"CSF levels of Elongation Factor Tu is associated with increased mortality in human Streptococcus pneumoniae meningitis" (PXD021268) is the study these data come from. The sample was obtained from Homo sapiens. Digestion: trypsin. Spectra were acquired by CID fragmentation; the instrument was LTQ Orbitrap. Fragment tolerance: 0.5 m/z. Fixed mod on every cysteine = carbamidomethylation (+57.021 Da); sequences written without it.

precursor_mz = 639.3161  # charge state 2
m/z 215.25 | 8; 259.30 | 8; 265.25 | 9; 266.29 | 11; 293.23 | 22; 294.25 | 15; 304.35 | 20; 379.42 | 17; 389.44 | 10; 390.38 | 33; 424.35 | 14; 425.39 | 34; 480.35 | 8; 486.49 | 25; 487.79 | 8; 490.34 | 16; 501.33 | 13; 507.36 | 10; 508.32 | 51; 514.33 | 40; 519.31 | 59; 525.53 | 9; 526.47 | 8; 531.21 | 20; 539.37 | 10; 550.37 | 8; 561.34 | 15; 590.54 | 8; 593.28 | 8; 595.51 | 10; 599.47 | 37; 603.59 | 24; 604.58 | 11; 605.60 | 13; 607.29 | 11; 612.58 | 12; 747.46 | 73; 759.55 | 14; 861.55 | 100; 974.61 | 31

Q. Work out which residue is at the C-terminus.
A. Arginine, written R.

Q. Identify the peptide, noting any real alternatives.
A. VGFLNIDESQR (0.90)

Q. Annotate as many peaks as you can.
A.
mz,ion
390.38,y3 +SQR
519.31,y4 +E
747.46,y6 +ID
861.55,y7 +N
974.61,y8 +L
487.79,y8^2+
561.34,y9^2+ +F
304.35,b3 +VGF
759.55,b7
501.33,y4-H2O
389.44,a4